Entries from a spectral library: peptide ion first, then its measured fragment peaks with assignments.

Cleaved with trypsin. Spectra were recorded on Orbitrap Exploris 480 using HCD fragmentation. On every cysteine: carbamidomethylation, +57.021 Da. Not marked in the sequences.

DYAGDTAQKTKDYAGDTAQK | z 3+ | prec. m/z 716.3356
```
	101.071 Th, 9 (Q immonium)
	102.055 Th, 38
	110.072 Th, 9
	129.103 Th, 52 (y1-H2O+)
	136.076 Th, 13 (Y immonium)
	143.082 Th, 8
	147.114 Th, 7 (y1+)
	159.093 Th, 7
	159.114 Th, 6
	175.119 Th, 9
	191.085 Th, 10
	217.082 Th, 16 (internal DT)
	227.067 Th, 8
	245.077 Th, 33
	251.103 Th, 100 (a2+)
	279.098 Th, 45 (b2+)
	288.203 Th, 13
	315.146 Th, 6
	350.135 Th, 9 (b3+)
	356.110 Th, 6
	360.104 Th, 10
	447.258 Th, 8 (y4+)
	600.297 Th, 6
	619.306 Th, 8 (y6+)
	623.635 Th, 19 (y18+++)
	642.939 Th, 15
	643.271 Th, 41
	663.336 Th, 7 (y12++)
	677.994 Th, 8 (y19+++)
	690.341 Th, 11 (y7+)
	698.338 Th, 6
	700.309 Th, 8
	705.331 Th, 7
	707.346 Th, 9
	709.687 Th, 7
	710.014 Th, 11
	710.334 Th, 17 (parent-H2O+++)
	710.999 Th, 7
	711.588 Th, 25
	711.835 Th, 28
	762.897 Th, 8 (y14++)
	813.411 Th, 15 (y15++)
	815.346 Th, 7
	820.289 Th, 7
	820.817 Th, 8
	832.425 Th, 7
	835.383 Th, 8 (y8-H2O+)
	837.908 Th, 7
	853.400 Th, 14 (y8+)
	870.929 Th, 12 (y16++)
	871.419 Th, 14
	878.402 Th, 8
	890.928 Th, 8 (y17-NH3++)
	899.437 Th, 61 (y17++)
	915.382 Th, 6
	915.877 Th, 9
	925.948 Th, 7 (y18-H2O++)
	926.441 Th, 10 (y18-NH3++)
	930.944 Th, 9
	934.954 Th, 83 (y18++)
	963.908 Th, 11
	964.399 Th, 16
	968.433 Th, 12 (y9+)
	1014.945 Th, 7
```
Conf.: 99%